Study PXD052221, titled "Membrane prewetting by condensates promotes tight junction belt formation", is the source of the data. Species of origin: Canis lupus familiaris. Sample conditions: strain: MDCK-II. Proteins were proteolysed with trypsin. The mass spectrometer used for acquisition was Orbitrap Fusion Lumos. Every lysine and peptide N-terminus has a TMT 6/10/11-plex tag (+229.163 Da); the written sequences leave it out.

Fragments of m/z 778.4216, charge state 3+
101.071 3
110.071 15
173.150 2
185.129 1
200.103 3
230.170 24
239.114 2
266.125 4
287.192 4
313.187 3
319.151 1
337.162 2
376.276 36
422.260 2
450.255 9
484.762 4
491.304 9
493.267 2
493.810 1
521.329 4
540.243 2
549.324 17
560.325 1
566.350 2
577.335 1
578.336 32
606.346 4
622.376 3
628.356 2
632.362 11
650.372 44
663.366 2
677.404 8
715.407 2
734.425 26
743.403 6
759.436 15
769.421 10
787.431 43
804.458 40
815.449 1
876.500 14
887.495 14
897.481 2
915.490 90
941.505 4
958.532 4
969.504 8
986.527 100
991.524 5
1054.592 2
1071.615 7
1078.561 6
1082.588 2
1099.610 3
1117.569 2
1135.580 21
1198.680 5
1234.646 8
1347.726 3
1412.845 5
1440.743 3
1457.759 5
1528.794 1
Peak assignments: y1 at 376.276, y2 at 491.304, y3 at 578.336, y4 at 677.404, y5 at 734.425, y7 at 876.500, y8 at 991.524, y9 at 1078.561, y10 at 1135.580, y11 at 1234.646, y12 at 1347.726, b1 at 287.192, b2 at 450.255, b3 at 549.324, b4 at 650.372, b5 at 787.431, b6 at 915.490, b7 at 986.527, b8 at 1099.610, b9 at 1198.680, b10^2 at 628.356, b12 at 1457.759, b13 at 1528.794, y3-H2O at 560.325, y10-H2O at 1117.569, b4-H2O at 632.362, b5-H2O at 769.421, b6-H2O at 897.481, b7-NH3 at 969.504, b7-H2O^2 at 484.762, b8-NH3 at 1082.588, b12-NH3 at 1440.743, a2 at 422.260, a3 at 521.329, a4 at 622.376, a5 at 759.436, a6 at 887.495, a7 at 958.532, a8 at 1071.615, internal-AL at 185.129, internal-QA at 200.103, internal-TH at 239.114, internal-HQ at 266.125, internal-QAL at 313.187, internal-HQA at 337.162, immonium Q at 101.071, immonium H at 110.071, tag ion at 230.170
Sequences that fit: {"GYVTHQALVGSDAAGVSDK": "99%"}
Modified residues: only the fixed ones
Molecular formula: C96[13C]8H167N25[15N]2O33
Calculated monoisotopic mass: 2332.2429 Da
Mass error: +0.0 ppm
Precursor neutral mass: 2332.243 Da